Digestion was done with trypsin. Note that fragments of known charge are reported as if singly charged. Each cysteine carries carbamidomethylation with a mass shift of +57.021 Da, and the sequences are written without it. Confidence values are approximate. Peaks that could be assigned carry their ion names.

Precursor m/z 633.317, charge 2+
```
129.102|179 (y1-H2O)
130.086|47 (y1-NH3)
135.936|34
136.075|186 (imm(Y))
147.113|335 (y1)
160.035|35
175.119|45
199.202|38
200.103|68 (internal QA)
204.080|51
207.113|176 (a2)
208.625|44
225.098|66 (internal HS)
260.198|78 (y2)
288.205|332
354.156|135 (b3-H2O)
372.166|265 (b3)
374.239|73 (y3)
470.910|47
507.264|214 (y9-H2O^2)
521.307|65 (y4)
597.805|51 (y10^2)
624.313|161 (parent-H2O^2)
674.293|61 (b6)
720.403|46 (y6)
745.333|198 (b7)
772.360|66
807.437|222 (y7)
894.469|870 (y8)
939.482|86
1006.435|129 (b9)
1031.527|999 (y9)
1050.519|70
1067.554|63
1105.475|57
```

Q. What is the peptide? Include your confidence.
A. AYHSSQAFNLK 99%

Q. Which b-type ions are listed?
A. b3, b6, b7 and b9.

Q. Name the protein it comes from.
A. Ribosomal RNA-processing protein 42 (LOC113496362, A0A7E5VSS3, Trichoplusia ni), residues 112 to 122.

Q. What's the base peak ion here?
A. The m/z 1031.527 peak is y9, meaning the last 9 residues (HSSQAFNLK), charge 1+.

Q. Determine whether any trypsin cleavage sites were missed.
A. No missed cleavages.